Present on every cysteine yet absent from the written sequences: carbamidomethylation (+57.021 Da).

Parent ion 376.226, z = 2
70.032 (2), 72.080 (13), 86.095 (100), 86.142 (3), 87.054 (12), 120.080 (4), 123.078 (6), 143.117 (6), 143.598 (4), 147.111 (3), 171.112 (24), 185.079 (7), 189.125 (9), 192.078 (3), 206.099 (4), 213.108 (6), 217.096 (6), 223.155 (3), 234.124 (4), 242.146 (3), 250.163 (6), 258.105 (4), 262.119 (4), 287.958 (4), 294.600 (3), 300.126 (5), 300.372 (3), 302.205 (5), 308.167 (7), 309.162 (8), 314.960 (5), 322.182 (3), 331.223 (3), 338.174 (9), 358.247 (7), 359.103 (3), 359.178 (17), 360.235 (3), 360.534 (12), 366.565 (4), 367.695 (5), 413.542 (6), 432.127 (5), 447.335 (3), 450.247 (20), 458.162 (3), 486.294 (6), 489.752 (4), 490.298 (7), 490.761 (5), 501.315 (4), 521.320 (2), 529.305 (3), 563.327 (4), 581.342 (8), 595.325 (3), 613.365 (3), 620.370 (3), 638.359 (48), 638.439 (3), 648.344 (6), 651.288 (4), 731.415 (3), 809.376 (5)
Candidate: LGAAHLGL
Match confidence: 0.90
Matched intensity: 45%
Residues whose order the peaks leave open: A4-H5, G7-L8
Annotation:
86.10: Imm-L/I
143.12: a(2)
171.11: b(2)
189.13: y(2)
242.15: b(3)
302.21: y(3)
450.25: b(5)
563.33: b(6)
581.34: y(6)
638.36: y(7)

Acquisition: The biological source of the sample is Morus alba. Sample details: material: suspension culture cells; extract: total protein, phenol extraction, tryptic digest; treatment: control (unelicited); time: 72 h. The proteins had been digested by trypsin. How were the spectra acquired? On 6550 iFunnel Q-TOF LC/MS, using CID.